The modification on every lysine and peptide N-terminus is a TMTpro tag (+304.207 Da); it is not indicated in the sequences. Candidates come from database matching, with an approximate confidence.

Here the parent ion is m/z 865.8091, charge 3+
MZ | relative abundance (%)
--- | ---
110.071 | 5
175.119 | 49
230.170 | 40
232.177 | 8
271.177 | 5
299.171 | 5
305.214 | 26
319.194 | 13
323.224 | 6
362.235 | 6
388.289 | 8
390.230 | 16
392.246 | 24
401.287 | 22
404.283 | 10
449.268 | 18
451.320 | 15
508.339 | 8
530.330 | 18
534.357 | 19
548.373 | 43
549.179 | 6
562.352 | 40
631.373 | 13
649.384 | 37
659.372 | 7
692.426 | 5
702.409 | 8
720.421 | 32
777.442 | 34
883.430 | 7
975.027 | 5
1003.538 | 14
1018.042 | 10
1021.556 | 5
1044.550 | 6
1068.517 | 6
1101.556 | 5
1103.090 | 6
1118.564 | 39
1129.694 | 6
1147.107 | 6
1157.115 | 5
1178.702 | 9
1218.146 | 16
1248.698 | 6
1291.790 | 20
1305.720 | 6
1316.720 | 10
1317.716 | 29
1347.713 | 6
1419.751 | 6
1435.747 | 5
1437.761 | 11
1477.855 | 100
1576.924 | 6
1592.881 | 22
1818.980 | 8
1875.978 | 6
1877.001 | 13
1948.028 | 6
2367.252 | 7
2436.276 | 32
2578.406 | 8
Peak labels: [(175.119, "y1"), (271.177, "y2-NH3"), (305.214, "tag ion"), (392.246, "b1"), (401.287, "y3"), (449.268, "b2"), (530.330, "y4"), (534.357, "a3"), (562.352, "b3"), (631.373, "b4-H2O"), (649.384, "b4"), (659.372, "y5"), (692.426, "a5"), (702.409, "b5-H2O"), (720.421, "b5"), (777.442, "b6"), (1003.538, "b8"), (1118.564, "b9"), (1178.702, "y7"), (1291.790, "y8"), (1477.855, "y10"), (1592.881, "y11"), (1818.980, "y13")]
Best hit: SGLSAGPEN(+0.98)GELSKEELIR
Confidence: 99%
Chemical formula: C99[13C]14H189N25[15N]4O39; Calculated mass: 2594.4049 Da; Precursor mass error: +0.2 ppm; Intensity explained: 57%; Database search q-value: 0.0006; Protein: Signal recognition particle receptor subunit alpha (Srpra, Q9DBG7); Residues: 192-210; Taxon: Mus musculus; Measured neutral mass: 2594.405 Da; Stretches of unproven order: P7-E8, G10-E11, S13-K14

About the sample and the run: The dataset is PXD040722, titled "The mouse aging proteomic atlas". The sample under study is from Mus musculus. Recorded for this sample: strain: C57BL/6J; genotype: wild type; mixed in run: ages 6, 15, 24 and 30 months. Proteolytic enzyme: trypsin. Note that the instrument was Orbitrap Fusion Lumos.